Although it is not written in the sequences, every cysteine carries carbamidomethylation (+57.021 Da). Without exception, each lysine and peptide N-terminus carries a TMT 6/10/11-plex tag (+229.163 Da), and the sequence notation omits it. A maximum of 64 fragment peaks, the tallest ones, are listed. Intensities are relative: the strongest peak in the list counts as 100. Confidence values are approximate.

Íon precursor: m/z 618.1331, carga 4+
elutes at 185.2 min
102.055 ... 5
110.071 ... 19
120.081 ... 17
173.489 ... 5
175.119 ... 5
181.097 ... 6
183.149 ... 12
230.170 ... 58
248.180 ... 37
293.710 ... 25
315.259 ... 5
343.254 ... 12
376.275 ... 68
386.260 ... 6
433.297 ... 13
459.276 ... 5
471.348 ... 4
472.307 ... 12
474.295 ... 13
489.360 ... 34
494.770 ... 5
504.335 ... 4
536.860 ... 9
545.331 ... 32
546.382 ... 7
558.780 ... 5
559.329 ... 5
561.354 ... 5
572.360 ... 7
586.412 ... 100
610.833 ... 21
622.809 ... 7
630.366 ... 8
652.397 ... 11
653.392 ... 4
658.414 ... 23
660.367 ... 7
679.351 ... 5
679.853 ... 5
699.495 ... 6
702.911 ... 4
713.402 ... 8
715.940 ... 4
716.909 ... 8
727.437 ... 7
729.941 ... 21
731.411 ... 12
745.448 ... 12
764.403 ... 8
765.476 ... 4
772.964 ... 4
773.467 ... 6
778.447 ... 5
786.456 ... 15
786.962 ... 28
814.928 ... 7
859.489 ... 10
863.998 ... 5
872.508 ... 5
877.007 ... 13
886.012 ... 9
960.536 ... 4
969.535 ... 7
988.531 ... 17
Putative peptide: LMALSNEIKNPTIPLK
Confidence in the match: 99%
Alternatives: none
Molecular formula: C104[13C]12H200N23[15N]3O29S
Calculated monoisotopic mass: 2468.5009 Da
Mass error: +1.0 ppm
Matched intensity: 61%
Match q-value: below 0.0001
Measured neutral mass: 2468.503 Da
Order taken from the database: I8-K9, P11-T12
Annotated peaks:
ion	m/z
y_1+ +K	376.275
y_2+ +L	489.360
y_3+ +P	586.412
y_3++	293.710
y_4+ +I	699.495
b_1+ +L	343.254
b_2+ +M	474.295
b_3+ +A	545.331
b_4+ +L	658.414
b_5+ +S	745.448
b_6+ +N	859.489
b_7+ +E	988.531
b_9++ +IK	729.941
b_10++ +N	786.962
b_12++ +PT	886.012
y_2-H2O+	471.348
b_5-H2O+	727.437
b_10-NH3++	778.447
b_12-H2O++	877.007
a_1+	315.259
a_7+	960.536
internal KN	472.307
imm E	102.055
whole tag	230.170

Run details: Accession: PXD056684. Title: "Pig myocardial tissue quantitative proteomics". The analysed material came from Sus scrofa domesticus. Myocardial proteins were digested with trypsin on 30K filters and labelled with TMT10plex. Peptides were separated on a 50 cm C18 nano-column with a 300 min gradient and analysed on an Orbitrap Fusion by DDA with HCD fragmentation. Digest: trypsin. Mass spectrometer: Orbitrap Fusion. Fragmentation method: HCD.